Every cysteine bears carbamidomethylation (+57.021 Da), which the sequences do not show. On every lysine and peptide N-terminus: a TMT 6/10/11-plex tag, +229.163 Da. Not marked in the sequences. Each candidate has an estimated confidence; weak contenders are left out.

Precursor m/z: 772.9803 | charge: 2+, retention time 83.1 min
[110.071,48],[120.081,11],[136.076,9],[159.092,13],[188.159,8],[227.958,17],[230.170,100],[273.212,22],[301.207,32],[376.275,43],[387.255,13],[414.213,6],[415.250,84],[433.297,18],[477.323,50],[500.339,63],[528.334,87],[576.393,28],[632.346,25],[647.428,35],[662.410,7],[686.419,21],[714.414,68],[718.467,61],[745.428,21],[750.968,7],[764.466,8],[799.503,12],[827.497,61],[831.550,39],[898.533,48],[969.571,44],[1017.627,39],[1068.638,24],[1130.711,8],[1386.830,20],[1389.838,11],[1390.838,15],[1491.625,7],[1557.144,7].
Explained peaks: 376.275 y1 +K | 477.323 y2 +T | 576.393 y3 +V | 647.428 y4 +A | 718.467 y5 +A | 831.550 y6 +L | 1017.627 y7 +W | 1130.711 y8 +I | 301.207 b1 +A | 415.250 b2 +N | 528.334 b3 +I | 714.414 b4 +W | 827.497 b5 +L | 898.533 b6 +A | 969.571 b7 +A | 1068.638 b8 +V | 273.212 a1 | 387.255 a2 | 500.339 a3 | 686.419 a4 | 799.503 a5 | 764.466 precursor-17^2 | 414.213 NIW internal | 159.092 Imm-W | 230.170 cleaved tag
Best match: ANIWLAAVTK
Conf.: confident
PTMs: only the fixed ones
Formula: C67[13C]8H123N15[15N]2O17
Monoisotopic mass: 1543.9492 Da
Error: -2.0 ppm
Explained intensity: 81%
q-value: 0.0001
Protein: Adaptor protein complex 2, mu subunit, isoform A (AP-2mu, O62530)
Protein positions: 61-70
Protein's organism: Drosophila melanogaster
Measured neutral mass: 1543.946 Da
Residues the ladder does not order: none

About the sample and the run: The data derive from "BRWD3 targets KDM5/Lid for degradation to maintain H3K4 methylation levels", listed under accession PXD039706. The sample derives from Drosophila melanogaster. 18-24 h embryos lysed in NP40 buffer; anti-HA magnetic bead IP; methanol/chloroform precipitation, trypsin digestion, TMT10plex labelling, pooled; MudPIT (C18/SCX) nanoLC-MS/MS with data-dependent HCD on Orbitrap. Sample conditions: material: embryos; time: 18-24 h after egg laying; extract: anti-HA immunoprecipitation; mixed conditions: BRWD3-HA IP and Oregon-R control IP, 3 replicates each. Protein cleavage by trypsin. The instrument in this experiment was Orbitrap Fusion; ions were fragmented by HCD.